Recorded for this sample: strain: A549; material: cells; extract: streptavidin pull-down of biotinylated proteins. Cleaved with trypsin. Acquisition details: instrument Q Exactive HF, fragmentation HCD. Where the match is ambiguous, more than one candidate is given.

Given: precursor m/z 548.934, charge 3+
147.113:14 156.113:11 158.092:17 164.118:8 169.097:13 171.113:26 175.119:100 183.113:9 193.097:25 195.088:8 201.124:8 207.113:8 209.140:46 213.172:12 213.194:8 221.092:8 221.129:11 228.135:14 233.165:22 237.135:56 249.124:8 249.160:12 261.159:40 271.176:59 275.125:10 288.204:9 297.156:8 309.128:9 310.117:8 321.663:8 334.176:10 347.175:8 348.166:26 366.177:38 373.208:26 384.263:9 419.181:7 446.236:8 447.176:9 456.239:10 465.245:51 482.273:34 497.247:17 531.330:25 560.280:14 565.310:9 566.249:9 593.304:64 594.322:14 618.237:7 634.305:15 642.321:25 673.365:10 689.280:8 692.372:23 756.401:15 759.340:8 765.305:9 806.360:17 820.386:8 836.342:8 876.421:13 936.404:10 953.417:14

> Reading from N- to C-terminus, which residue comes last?
V, that is, valine.

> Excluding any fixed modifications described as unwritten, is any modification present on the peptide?
No reportable modification.

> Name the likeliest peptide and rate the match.
HVEVQVFGDHHGNAV, probability 99%

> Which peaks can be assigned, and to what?
593.304 -> b5 | 237.135 -> b2 | 465.245 -> b4 | 209.140 -> a2 | 366.177 -> b3 | 348.166 -> b3-H2O | 171.113 -> y2-H2O | 692.372 -> b6 | 497.247 -> y5 | 806.360 -> y8 | 634.305 -> y6 | 953.417 -> y9 | 936.404 -> y9-NH3 | 565.310 -> a5 | 309.128 -> internal-HGN | 447.176 -> internal-GDHH | 297.156 -> b5²⁺ | 310.117 -> internal-GDH | 249.124 -> y5²⁺

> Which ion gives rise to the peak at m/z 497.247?
The ion y5 gives the peak at m/z 497.247; it corresponds to the last 5 residues (HGNAV), charge 1+.

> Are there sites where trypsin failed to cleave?
No site was missed.

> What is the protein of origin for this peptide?
Methylcrotonoyl-CoA carboxylase subunit alpha, mitochondrial (MCCC1, Q96RQ3), residues 255 to 269.

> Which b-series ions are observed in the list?
b2, b3, b4, b5 and b6.